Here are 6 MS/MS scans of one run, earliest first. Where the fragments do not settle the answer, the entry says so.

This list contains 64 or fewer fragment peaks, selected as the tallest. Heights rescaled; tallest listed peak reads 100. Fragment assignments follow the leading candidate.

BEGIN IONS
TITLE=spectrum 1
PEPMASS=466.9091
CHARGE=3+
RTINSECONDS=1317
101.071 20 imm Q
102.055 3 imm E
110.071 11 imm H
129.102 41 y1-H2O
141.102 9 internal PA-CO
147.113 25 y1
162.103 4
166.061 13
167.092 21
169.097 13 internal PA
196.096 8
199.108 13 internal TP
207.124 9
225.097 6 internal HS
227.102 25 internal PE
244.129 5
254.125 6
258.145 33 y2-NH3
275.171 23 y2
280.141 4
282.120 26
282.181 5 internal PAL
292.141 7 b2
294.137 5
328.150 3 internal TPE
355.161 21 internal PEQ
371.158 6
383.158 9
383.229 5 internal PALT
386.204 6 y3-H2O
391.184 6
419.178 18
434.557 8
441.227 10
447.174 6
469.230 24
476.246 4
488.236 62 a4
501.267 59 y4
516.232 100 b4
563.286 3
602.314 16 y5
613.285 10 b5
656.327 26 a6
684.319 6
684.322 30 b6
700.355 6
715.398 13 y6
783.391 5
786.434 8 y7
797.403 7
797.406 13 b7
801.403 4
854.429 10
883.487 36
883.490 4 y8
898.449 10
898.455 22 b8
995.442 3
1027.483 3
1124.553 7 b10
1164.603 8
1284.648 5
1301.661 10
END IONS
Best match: [Carbamidomethyl]-PHSHPALTPEQK
Estimated probability: 55%
Other candidates: PH[Carbamidomethyl]SHPALTPEQK [15%]
The fragments leave the site open.

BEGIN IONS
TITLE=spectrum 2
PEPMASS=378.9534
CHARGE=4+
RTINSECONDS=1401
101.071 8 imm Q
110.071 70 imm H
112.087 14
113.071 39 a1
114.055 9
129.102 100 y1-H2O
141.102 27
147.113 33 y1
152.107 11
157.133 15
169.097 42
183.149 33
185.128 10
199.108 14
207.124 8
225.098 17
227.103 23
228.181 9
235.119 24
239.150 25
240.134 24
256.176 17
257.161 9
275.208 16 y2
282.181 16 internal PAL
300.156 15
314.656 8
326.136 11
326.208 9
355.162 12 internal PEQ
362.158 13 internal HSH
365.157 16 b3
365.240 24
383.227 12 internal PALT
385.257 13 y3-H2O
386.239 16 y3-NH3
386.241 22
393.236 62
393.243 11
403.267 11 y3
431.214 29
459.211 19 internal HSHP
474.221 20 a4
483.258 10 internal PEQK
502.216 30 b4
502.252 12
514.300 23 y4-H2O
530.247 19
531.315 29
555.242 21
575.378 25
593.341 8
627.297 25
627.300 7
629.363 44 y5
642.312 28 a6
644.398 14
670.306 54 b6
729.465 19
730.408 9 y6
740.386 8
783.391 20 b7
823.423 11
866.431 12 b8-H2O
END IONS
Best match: [Carbamyl]-PHSHPALTPEQKK
Estimated probability: 85%
Other candidates: none close
Modifications: carbamylation on the N-terminus; Formula: C66H105N21O20; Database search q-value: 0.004

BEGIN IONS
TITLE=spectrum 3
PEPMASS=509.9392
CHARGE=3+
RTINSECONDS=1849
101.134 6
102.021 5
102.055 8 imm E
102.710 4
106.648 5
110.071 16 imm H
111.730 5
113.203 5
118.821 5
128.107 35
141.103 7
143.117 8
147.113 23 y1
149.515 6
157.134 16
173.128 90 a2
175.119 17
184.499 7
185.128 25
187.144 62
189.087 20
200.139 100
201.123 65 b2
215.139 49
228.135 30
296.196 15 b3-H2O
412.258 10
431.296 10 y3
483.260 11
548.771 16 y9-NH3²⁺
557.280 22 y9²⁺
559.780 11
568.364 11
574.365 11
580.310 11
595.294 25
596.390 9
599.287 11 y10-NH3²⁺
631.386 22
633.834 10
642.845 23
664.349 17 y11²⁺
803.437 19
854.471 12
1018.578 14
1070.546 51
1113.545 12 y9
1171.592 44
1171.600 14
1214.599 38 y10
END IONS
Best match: VTLTSEEEAHLK[Carbamyl]K
Estimated probability: 85%
Other candidates: none close
Modifications: carbamylation on K12; Formula: C65H110N18O24; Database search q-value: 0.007

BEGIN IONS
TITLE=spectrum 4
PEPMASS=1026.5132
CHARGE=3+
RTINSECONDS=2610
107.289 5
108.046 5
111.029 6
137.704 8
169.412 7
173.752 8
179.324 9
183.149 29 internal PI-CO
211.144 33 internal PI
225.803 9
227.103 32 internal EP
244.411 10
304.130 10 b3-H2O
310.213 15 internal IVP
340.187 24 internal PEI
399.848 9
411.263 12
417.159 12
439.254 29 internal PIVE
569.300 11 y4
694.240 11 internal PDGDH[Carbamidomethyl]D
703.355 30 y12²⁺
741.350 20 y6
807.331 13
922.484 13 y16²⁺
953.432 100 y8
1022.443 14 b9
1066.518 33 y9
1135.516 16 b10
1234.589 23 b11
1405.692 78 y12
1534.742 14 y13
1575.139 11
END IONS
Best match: YASIC[Carbamidomethyl]QQNGIVPIVEPEILPDGDH[Carbamidomethyl]DLK
Estimated probability: 30%
Other candidates: YASIC[Carbamidomethyl]QQNGIVPIVEPEILPDGDHD[Carbamidomethyl]LK [10%]
The fragments leave the site open.

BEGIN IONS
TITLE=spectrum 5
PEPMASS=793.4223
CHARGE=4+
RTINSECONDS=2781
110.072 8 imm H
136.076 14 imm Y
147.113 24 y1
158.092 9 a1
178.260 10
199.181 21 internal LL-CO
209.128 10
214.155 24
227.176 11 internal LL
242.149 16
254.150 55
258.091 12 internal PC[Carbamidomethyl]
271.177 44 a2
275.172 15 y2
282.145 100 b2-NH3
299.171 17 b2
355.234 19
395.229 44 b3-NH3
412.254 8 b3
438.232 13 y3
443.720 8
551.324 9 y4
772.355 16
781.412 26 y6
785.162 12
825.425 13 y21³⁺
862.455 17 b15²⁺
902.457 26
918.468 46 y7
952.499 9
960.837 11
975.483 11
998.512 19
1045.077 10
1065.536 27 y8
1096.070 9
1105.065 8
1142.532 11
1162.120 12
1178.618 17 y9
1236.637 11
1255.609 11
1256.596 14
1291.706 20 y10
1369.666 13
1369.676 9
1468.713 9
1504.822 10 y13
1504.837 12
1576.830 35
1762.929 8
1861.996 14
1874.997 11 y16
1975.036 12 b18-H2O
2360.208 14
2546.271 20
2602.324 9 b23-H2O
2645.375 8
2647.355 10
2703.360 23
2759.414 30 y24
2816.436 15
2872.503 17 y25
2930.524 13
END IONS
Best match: [Carbamidomethyl]-QLLLTADDRVNPC[Carbamidomethyl]IGGVILFHETLYQK
Estimated probability: 70%
Other candidates: none close

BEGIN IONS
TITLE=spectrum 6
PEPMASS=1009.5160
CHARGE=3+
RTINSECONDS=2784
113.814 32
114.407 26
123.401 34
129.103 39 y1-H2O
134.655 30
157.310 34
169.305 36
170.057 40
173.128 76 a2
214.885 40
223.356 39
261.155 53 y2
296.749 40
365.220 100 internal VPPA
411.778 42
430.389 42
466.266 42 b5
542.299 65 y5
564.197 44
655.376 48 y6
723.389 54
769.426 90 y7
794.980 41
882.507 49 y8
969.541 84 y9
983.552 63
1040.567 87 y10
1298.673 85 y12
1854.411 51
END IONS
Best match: TVPPAVTGVTFLSGGQSEEEASINLN[Ammonia-loss]AINK
Estimated probability: 35%
Other candidates: none close

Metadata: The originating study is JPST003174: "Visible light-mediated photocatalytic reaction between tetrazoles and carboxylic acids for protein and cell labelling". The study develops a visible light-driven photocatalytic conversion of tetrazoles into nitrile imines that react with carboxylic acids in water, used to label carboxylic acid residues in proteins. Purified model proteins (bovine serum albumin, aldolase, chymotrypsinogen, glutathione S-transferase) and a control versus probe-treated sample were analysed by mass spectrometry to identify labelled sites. Sample details: material: aldolase protein. Protease for the digest: trypsin. Ions fragmented via HCD.